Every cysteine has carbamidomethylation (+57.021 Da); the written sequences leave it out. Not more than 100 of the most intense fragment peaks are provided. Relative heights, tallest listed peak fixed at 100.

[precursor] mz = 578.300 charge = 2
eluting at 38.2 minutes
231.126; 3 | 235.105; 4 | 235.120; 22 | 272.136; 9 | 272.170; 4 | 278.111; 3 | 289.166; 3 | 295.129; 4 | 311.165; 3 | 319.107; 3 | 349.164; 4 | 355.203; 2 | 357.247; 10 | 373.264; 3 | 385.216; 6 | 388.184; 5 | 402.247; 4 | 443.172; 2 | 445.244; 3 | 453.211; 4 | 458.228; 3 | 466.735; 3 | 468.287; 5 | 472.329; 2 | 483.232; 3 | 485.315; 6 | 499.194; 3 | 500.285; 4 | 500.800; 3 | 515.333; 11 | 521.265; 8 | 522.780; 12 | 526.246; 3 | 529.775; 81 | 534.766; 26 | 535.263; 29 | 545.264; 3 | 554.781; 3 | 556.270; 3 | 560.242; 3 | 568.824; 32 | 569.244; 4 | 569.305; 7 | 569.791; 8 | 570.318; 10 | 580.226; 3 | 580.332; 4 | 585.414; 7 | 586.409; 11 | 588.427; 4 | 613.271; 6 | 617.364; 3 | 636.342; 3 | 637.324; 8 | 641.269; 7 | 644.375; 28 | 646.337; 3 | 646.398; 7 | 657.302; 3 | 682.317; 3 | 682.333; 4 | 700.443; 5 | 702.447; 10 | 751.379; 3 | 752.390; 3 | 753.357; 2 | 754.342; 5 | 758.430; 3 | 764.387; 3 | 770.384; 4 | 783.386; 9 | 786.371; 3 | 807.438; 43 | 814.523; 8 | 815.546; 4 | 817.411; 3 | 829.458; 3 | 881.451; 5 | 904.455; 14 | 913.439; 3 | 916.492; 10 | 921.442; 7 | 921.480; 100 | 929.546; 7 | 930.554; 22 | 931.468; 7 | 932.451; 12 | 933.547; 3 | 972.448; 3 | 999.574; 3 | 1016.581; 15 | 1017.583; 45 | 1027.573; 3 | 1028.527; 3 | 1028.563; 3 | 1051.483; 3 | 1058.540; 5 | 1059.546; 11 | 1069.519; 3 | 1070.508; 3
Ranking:
1) PHNYELINR, confident, 99%
Mods: none
Chemical formula: C51H78N16O15
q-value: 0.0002
Fragment matches: 235.120 = b2; 272.136 = y2-NH3; 289.166 = y2; 349.164 = b3; 385.216 = y3-NH3; 402.247 = y3; 515.333 = y4; 521.265 = y8-NH3^2; 529.775 = y8^2; 569.791 = parent-NH3^2; 613.271 = a5; 641.269 = b5; 644.375 = y5; 807.438 = y6; 904.455 = y7-NH3; 921.480 = y7; 1058.540 = y8

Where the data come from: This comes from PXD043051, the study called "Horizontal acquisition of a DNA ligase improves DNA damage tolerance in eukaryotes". Sample from Adineta vaga. The sample: material: whole animal soluble protein extract. The proteins underwent trypsin digestion. The peptides were measured on timsTOF Pro.